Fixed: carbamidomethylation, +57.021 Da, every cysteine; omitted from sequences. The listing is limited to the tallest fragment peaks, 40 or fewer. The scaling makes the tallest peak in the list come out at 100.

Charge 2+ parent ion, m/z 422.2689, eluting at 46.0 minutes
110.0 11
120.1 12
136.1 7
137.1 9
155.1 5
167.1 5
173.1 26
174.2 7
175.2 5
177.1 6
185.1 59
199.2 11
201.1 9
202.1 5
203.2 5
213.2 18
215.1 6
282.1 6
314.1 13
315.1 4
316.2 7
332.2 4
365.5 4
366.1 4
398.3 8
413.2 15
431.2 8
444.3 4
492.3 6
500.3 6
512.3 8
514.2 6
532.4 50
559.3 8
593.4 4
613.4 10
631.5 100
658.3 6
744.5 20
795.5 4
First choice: VLVTVFR[Label:13C(6)15N(4)] [high, 99%]
Modifications: a heavy SILAC label on R7
Formula: C34[13C]6H68N6[15N]4O9
Bond coverage: 5 of 6
From protein: Elongator complex protein 1 (ELP1, O95163)
Assigned peaks: immonium F 120.1, y1-H2O 167.1, y1 or a2 185.1, b2 213.2, y2-H2O 314.1, y5(2+) 316.2, y2 332.2, y3 431.2, b5 512.3, y4-H2O 514.2, y4 532.4, y5-H2O 613.4, y5 631.5, y6 744.5

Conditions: This sample is of Homo sapiens origin. Sample details: strain: HEK293 Flp-In T-REx; material: whole cell lysate; medium: SILAC DMEM high glucose with 10% dialyzed FBS; time: 72 h after siRNA transfection; silac mix: TRABD siRNA versus non-targeting siRNA. Peptides were produced with trypsin as the protease. Spectra from Orbitrap Ascend, fragmentation method HCD. Low-resolution MS/MS; allow 0.5 m/z on fragment masses.